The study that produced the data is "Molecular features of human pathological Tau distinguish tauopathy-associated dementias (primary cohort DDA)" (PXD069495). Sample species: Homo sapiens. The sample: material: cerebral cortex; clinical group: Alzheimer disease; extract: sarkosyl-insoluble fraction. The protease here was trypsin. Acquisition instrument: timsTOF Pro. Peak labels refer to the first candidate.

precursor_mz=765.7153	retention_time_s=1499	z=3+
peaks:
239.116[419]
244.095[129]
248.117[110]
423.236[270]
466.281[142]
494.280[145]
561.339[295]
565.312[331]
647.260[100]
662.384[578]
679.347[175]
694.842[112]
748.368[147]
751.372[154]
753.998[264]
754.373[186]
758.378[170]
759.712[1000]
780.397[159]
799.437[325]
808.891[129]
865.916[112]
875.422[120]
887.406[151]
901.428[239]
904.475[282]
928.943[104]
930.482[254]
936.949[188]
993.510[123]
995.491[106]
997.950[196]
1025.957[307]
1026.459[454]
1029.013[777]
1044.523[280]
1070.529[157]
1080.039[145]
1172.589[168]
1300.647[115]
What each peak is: 561.339 -> y5 | 662.384 -> y6 | 799.437 -> y7 | 930.482 -> y8 | 1044.523 -> y9 | 1172.589 -> y10 | 1300.647 -> y11 | 758.378 -> y13 2+ | 808.891 -> y14 2+ | 865.916 -> y15 2+ | 901.428 -> y16 2+ | 936.949 -> y17 2+ | 993.510 -> y18 2+ | 1029.013 -> y19 2+ | 239.116 -> b2 | 423.236 -> b4 | 494.280 -> b5 | 565.312 -> b6 | 679.347 -> b7 | 780.397 -> b8 | 995.491 -> b10 | 1070.529 -> y20-H2O 2+ | 466.281 -> a5 | 759.712 -> p-H2O 3+
Rank 1: HTALAANTQSQQNMHTTTLAR
Match probability: 0.99
Calculated mass: 2294.1186 Da; Mass error: +2.4 ppm; Bond coverage: 14 of 20; Protein match: WD repeat-containing protein 7 (WDR7, Q9Y4E6); Residues: 1281-1301; Observed mass: 2294.124 Da; Stretches of unproven order: H1-T2, Q9-S10, T17-R21